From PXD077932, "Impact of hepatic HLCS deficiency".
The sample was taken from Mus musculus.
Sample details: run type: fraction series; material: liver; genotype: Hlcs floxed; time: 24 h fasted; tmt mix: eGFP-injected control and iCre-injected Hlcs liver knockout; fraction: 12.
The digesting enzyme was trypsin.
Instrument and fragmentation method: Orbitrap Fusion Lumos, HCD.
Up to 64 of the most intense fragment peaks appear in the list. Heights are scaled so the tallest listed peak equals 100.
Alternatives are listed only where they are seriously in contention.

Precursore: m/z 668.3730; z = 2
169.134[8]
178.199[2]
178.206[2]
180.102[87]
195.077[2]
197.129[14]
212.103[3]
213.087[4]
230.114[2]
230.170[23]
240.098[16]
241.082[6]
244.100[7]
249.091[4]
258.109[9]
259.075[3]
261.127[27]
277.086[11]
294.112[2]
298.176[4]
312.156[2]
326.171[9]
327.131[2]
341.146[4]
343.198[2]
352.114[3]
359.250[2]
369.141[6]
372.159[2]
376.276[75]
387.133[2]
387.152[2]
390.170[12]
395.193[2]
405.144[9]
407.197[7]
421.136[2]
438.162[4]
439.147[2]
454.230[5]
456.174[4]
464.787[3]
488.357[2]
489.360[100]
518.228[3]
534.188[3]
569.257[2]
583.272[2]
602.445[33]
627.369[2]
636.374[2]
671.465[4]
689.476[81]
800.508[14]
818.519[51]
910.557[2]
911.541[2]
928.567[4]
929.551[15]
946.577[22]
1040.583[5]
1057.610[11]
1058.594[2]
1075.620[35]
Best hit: LM[Oxidation]EQESILK[TMT6plex]
Match probability: 0.99
Elemental formula: C55[13C]4H103N12[15N]O19S
Monoisotopic mass: 1334.7318 Da
Cleavages seen: 7 of 8
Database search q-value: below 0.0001
Neutral mass: 1334.731 Da
Identified fragments: 197.129 [b2-CH4SO], 230.114 [int EQ-CO], 230.170 [intact tag], 240.098 [int EQ-H2O], 249.091 [int M[Oxidation]E-CO], 258.109 [int EQ], 259.075 [int M[Oxidation]E-H2O], 261.127 [b2], 277.086 [int M[Oxidation]E], 326.171 [b3-CH4SO], 359.250 [y1-NH3], 369.141 [int EQE-H2O], 372.159 [b3-H2O], 376.276 [y1], 387.133 [int M[Oxidation]EQ-H2O], 387.152 [int EQE], 390.170 [b3], 405.144 [int M[Oxidation]EQ], 454.230 [b4-CH4SO], 464.787 [y6-H2O 2+], 489.360 [y2], 518.228 [b4], 534.188 [int M[Oxidation]EQE], 583.272 [b5-CH4SO], 602.445 [y3], 636.374 [parent-CH4SO 2+], 671.465 [y4-H2O], 689.476 [y4], 800.508 [y5-H2O], 818.519 [y5], 928.567 [y6-H2O], 929.551 [y6-NH3], 946.577 [y6], 1057.610 [y7-H2O], 1058.594 [y7-NH3], 1075.620 [y7]